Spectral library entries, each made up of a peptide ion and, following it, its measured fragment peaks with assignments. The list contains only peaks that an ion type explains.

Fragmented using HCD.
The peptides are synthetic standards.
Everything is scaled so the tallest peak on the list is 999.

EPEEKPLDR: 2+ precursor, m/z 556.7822
* 102.055 -> 122 = a1
* 175.119 -> 320 = y1
* 199.108 -> 73 = a2
* 209.092 -> 157 = b2-18
* 227.102 -> 51 = b2
* 241.082 -> 65 = int EE-18
* 259.092 -> 72 = int EE
* 273.121 -> 28 = y2-17
* 290.146 -> 45 = y2
* 326.171 -> 24 = int PLD
* 338.134 -> 185 = b3-18
* 356.144 -> 32 = b3
* 370.208 -> 22 = y6-18^2+
* 403.232 -> 41 = y3
* 434.729 -> 57 = y7-18^2+
* 482.270 -> 23 = y4-18
* 483.257 -> 78 = y4-17
* 492.261 -> 116 = y8^2+
* 500.282 -> 999 = y4
* 547.777 -> 251 = parent-18^2+
* 628.377 -> 232 = y5
* 739.412 -> 28 = y6-18
* 757.421 -> 164 = y6
* 868.456 -> 32 = y7-18
* 886.463 -> 144 = y7
* 920.431 -> 23 = b8-18
Certainty: 99%

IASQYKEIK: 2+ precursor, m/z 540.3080
* 129.102 -> 999 = y1-18
* 130.086 -> 321 = y1-17
* 136.076 -> 149 = imm(Y)
* 147.113 -> 526 = y1
* 157.134 -> 745 = a2
* 185.128 -> 466 = b2
* 216.098 -> 308 = int SQ
* 244.165 -> 115 = a3
* 260.197 -> 361 = y2
* 292.164 -> 318 = int YK
* 371.230 -> 174 = y3-18
* 379.161 -> 133 = int SQY
* 389.238 -> 116 = y3
* 421.210 -> 159 = int YKE
* 448.247 -> 208 = y7^2+
* 450.199 -> 140 = int ASQY
* 483.766 -> 167 = y8^2+
* 517.336 -> 266 = y4
* 680.399 -> 371 = y5
* 803.397 -> 104 = b7-17
* 808.460 -> 103 = y6
* 820.418 -> 203 = b7
* 895.487 -> 540 = y7
* 966.526 -> 387 = y8
Certainty: 99%